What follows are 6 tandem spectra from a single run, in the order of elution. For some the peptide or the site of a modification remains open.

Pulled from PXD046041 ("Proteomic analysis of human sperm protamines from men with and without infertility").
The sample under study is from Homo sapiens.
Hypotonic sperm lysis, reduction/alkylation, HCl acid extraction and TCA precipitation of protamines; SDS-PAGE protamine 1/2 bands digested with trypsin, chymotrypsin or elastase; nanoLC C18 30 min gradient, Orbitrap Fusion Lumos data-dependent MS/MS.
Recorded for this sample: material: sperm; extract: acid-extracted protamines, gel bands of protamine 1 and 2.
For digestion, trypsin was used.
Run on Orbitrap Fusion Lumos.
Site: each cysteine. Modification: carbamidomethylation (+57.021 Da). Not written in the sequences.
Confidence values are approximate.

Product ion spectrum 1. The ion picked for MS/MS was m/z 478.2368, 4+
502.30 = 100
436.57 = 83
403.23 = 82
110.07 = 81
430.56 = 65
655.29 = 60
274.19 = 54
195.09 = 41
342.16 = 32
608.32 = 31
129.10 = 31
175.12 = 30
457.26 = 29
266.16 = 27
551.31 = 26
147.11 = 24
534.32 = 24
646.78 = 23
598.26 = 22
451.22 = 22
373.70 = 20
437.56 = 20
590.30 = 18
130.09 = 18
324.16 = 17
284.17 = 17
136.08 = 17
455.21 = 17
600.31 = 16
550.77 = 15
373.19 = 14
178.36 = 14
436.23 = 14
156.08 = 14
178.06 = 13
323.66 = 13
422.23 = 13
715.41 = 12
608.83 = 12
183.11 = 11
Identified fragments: [(175.12, "y1+ +R"), (274.19, "y2+ +V"), (403.23, "y3+ +E"), (502.30, "y4+ +V"), (715.41, "y6+ +NV"), (422.23, "y7++ +Q"), (598.26, "b10++"), (655.29, "b11++ +N"), (646.78, "b11-NH3++"), (195.09, "GH internal"), (110.07, "Imm-H"), (136.08, "Imm-Y")]
Candidates:
* N[+0.9840]SHQNKGHYQNVVEVR (0.40)
* NSHQN[+0.9840]KGHYQNVVEVR (0.20)
* NSHQ[+0.9840]NKGHYQNVVEVR (0.15)
* NSHQNKGHYQ[+0.9840]NVVEVR (0.10)
Precursor neutral mass: 1908.918 Da

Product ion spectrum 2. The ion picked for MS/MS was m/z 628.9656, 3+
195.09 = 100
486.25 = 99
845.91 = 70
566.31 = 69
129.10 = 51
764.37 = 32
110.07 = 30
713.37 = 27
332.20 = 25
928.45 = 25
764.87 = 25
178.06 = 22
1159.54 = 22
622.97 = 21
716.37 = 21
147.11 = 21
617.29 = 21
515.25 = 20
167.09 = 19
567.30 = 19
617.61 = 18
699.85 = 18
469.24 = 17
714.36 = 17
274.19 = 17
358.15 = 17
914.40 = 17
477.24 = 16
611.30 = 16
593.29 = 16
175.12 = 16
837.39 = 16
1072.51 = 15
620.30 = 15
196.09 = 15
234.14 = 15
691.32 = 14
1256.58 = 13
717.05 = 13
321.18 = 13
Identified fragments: [(147.11, "y1+ +K"), (234.14, "y2+ +S"), (321.18, "y3+ +S"), (486.25, "y8++"), (593.29, "y10++ +VD"), (699.85, "y12++ +NV"), (764.37, "y13++ +Q[+0.9840]"), (845.91, "y14++ +Y"), (195.09, "b2+ +GH"), (358.15, "b3+ +Y"), (914.40, "b8+"), (129.10, "y1-H2O+"), (477.24, "y8-H2O++"), (837.39, "y14-NH3++"), (167.09, "a2+"), (622.97, "precursor-H2O+++"), (110.07, "Imm-H")]
Candidates:
* GHYQ[+0.9840]NVVDVREEHSSK (0.85)
* GHYQN[+0.9840]VVDVREEHSSK (0.10)
Precursor mass error: -0.7 ppm | Precursor neutral mass: 1883.875 Da | Stretches of unproven order: G1-H2, N5-V6, V7-D8, V9-H13

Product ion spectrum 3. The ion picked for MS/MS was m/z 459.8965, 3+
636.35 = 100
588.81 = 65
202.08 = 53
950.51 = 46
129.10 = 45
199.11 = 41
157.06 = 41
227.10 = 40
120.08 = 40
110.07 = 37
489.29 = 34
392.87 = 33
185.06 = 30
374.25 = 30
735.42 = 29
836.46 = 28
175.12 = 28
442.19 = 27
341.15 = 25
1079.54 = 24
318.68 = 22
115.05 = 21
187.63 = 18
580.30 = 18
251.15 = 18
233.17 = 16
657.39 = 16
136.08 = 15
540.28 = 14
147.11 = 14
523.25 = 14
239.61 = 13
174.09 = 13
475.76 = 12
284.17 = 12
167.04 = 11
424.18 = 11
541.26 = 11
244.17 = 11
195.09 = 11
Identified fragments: [(175.12, "y1+ +R"), (374.25, "y3+ +AK"), (187.63, "y3++"), (489.29, "y4+ +D"), (636.35, "y5+ +F"), (318.68, "y5++"), (735.42, "y6+ +V"), (836.46, "y7+ +T"), (950.51, "y8+ +N"), (475.76, "y8++"), (1079.54, "y9+ +E"), (540.28, "y9++"), (588.81, "y10++ +P"), (392.87, "y10+++"), (202.08, "b2+ +SN"), (580.30, "y10-NH3++"), (185.06, "b2-NH3+"), (174.09, "a2+"), (199.11, "PE-CO internal"), (227.10, "PE internal"), (341.15, "NPE internal"), (442.19, "PENT internal"), (541.26, "PENTV internal"), (120.08, "Imm-F")]
Candidates:
* SNPENTVFDAKR (0.99)
Precursor mass error: -0.6 ppm | Precursor neutral mass: 1376.668 Da | Peptide ends: one end was not made by the enzyme | Stretches of unproven order: S1-N2, A10-K11

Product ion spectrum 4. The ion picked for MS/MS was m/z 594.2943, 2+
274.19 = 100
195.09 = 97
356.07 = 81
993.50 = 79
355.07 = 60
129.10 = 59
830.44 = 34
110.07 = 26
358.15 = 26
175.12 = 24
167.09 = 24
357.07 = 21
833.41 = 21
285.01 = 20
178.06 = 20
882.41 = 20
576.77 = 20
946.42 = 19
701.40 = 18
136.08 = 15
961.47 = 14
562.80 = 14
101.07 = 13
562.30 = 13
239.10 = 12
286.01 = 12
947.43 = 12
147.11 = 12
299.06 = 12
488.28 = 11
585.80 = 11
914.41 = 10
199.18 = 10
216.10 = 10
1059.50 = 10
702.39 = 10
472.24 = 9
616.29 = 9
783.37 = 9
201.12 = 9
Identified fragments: [(175.12, "y1+ +R"), (274.19, "y2+ +V"), (488.28, "y4+ +VD"), (701.40, "y6+ +NV"), (830.44, "y7+ +Q[+0.9840]"), (993.50, "y8+ +Y"), (195.09, "b2+ +GH"), (358.15, "b3+ +Y"), (914.41, "b8+"), (167.09, "a2+"), (110.07, "Imm-H"), (136.08, "Imm-Y")]
Candidates:
* GHYQ[+0.9840]NVVDVR (0.75)
* GHYQN[+0.9840]VVDVR (0.20)
Precursor neutral mass: 1186.574 Da

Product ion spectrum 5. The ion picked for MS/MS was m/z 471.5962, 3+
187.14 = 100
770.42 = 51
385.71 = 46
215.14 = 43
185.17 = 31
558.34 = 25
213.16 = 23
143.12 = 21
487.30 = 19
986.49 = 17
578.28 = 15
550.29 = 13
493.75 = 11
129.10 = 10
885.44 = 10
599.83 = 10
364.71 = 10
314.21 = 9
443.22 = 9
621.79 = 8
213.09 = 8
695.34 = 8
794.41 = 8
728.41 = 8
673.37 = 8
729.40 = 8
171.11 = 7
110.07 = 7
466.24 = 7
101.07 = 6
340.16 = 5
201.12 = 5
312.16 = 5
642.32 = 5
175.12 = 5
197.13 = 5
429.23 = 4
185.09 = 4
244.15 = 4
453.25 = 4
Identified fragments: [(487.30, "y4+"), (244.15, "y4++"), (558.34, "y5+ +A"), (673.37, "y6+ +D"), (770.42, "y7+ +P"), (385.71, "y7++"), (885.44, "y8+ +D"), (443.22, "y8++"), (986.49, "y9+ +T"), (493.75, "y9++"), (550.29, "y10++ +L"), (599.83, "y11++ +V"), (215.14, "b2+ +TL"), (314.21, "b3+ +V"), (129.10, "y1-H2O+"), (197.13, "b2-H2O+"), (187.14, "a2+"), (185.09, "PS internal"), (185.17, "LV-CO internal"), (213.09, "DP internal"), (213.16, "LV internal"), (429.23, "VLTD internal")]
Candidates:
* TLVLTDPDAPSRK (0.99)
Precursor mass error: -0.2 ppm | Precursor neutral mass: 1411.767 Da | Peptide ends: one end was not made by the enzyme | Stretches of unproven order: T1-L2, P10-K13

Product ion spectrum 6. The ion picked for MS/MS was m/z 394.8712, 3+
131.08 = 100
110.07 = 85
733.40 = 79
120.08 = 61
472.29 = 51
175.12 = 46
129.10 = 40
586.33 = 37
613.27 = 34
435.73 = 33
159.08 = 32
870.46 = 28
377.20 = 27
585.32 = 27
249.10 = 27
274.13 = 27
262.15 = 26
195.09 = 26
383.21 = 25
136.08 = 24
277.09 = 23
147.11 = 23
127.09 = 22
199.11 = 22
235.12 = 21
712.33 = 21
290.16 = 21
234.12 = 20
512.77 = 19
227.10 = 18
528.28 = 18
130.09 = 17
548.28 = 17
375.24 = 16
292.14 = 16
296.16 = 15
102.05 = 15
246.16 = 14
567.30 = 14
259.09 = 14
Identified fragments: [(175.12, "y1+ +R"), (262.15, "y2+ +S"), (375.24, "y3+ +L"), (472.29, "y4+ +P"), (586.33, "y5+ +N"), (733.40, "y6+ +F"), (870.46, "y7+ +H"), (435.73, "y7++"), (512.77, "y9++ +GP"), (159.08, "b2+ +SA"), (131.08, "a2+"), (235.12, "PH internal"), (292.14, "GPH internal"), (110.07, "Imm-H"), (120.08, "Imm-F")]
Candidates:
* SAGPHFNPLSR (0.99)
Precursor mass error: -2.0 ppm | Precursor neutral mass: 1181.592 Da | Peptide ends: one end was not made by the enzyme | Stretches of unproven order: S1-A2, G3-P4